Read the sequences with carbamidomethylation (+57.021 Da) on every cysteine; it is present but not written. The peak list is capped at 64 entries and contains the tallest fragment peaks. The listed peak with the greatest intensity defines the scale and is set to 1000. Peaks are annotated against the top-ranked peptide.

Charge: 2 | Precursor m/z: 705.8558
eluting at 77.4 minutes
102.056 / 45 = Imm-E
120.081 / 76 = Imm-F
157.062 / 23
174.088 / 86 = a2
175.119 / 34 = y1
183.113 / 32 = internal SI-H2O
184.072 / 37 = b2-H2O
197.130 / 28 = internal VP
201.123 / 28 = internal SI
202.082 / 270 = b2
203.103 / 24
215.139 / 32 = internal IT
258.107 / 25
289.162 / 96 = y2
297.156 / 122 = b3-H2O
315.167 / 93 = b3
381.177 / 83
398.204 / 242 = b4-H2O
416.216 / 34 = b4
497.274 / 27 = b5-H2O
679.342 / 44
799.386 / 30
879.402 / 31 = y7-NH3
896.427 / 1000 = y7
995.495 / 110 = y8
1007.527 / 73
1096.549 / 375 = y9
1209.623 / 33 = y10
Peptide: NSITVPSFFENR (prob. 0.99)
Modified residues: none
Calculated monoisotopic mass: 1409.6939 Da
Intensity explained: 90%
Cleavages seen: 6 of 11
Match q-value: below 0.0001
Source protein: Sodium/proline symporter (putP, A0AAJ6ARE2)
Precursor neutral mass: 1409.697 Da

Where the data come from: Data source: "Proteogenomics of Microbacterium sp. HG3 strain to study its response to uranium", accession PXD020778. Species sampled: Microbacterium sp. Recorded for this sample: strain: HG3. Proteins were cut into peptides with trypsin. Acquisition was done on Q Exactive HF.